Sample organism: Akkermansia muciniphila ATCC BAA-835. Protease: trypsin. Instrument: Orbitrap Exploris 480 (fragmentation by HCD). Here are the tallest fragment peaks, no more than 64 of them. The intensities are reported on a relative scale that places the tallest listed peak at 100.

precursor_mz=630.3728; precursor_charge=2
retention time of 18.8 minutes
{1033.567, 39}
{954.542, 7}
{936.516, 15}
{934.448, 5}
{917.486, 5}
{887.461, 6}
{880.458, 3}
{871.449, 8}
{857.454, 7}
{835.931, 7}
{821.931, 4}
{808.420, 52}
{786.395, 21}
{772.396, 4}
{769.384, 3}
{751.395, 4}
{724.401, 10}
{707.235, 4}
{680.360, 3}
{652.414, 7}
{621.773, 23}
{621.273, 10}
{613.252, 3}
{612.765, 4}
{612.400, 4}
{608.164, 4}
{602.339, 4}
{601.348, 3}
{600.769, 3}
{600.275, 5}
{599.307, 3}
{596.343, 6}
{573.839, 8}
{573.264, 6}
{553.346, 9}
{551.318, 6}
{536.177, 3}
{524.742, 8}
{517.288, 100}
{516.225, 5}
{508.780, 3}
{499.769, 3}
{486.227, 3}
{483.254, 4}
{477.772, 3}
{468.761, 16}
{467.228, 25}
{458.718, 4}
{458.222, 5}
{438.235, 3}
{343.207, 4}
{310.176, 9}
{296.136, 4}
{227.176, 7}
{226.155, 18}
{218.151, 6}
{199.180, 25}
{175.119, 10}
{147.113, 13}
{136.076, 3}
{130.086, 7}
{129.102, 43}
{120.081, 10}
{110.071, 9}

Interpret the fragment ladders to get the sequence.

A neutral mass of 1258.731 Da follows from the precursor at m/z 630.3728 with charge 2+.

y series (read from the C-terminus; start 19.018, water plus a proton):
y1 147.113: +128.095 = K
y2 310.176: +163.063 = Y
y3 438.235: +128.059 = Q
y4 551.318: +113.083 = L/I
y5 680.360: +129.042 = E
y6 751.395: +71.035 = A
y7 808.420: +57.025 = G
y8 936.516: +128.096 = K
y9 1033.567: +97.051 = P
Remainder from the last y ion to MH+: 226.17 = a gap consistent with L/I + L/I

That gives [gap 226.17]PKGAELQYK; these steps do not settle the rest. Read L as L or I.

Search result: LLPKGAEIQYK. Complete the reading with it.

Gap 226.17 -> LL (226.168)
Calculated mass 1258.729 Da; observed 1258.731 Da.

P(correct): 0.99
Fragment matches: 147.113: y1; 310.176: y2; 438.235: y3; 551.318: y4; 680.360: y5; 751.395: y6; 808.420: y7; 936.516: y8; 468.761: y8(2+); 1033.567: y9; 517.288: y9(2+); 227.176: b2; 129.102: y1-H2O; 130.086: y1-NH3; 508.780: y9-NH3(2+); 199.180: a2; 226.155: PK internal; 483.254: PKGAE internal; 596.343: PKGAEI internal; 136.076: immonium Y